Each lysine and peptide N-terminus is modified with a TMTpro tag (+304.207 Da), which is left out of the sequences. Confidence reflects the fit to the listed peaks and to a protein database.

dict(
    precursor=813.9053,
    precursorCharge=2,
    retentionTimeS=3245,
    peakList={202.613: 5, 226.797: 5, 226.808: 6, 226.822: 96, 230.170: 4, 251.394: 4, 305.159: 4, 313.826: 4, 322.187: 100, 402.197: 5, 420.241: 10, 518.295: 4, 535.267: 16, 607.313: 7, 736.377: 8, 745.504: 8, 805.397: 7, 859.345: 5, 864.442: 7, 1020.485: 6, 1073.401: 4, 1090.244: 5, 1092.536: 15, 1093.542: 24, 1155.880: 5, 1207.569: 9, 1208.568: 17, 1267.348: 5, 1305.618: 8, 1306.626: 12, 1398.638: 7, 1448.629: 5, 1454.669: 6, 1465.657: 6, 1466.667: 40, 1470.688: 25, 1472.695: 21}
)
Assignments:
322.19  y(2)
535.27  b(2)
1092.54  y(12)
1306.63  b(12) isotope
420.24  b(1)
1207.57  y(13)
1305.62  b(12)
805.40  precursor-17^2
607.31  y(5)
1020.49  b(9)
305.16  y(2)-17
Top hit: DDAGTGAGAGLDFR (90%)
Modifications: only the fixed ones | Chemical formula: C62[13C]7H108N18[15N]2O25 | Precursor mass error: -0.6 ppm | Bond coverage: 4 of 13 | Measured neutral mass: 1625.796 Da

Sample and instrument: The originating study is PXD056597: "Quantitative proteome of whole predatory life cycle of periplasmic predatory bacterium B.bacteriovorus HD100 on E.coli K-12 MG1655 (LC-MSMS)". The sample is from Bdellovibrio bacteriovorus HD100. Sample conditions: strain: HD100 and K-12 MG1655; material: cell pellet; genotype: wild type; medium: Ca/HEPES buffer. Digestion protease: trypsin. Instrument: Orbitrap Fusion Lumos.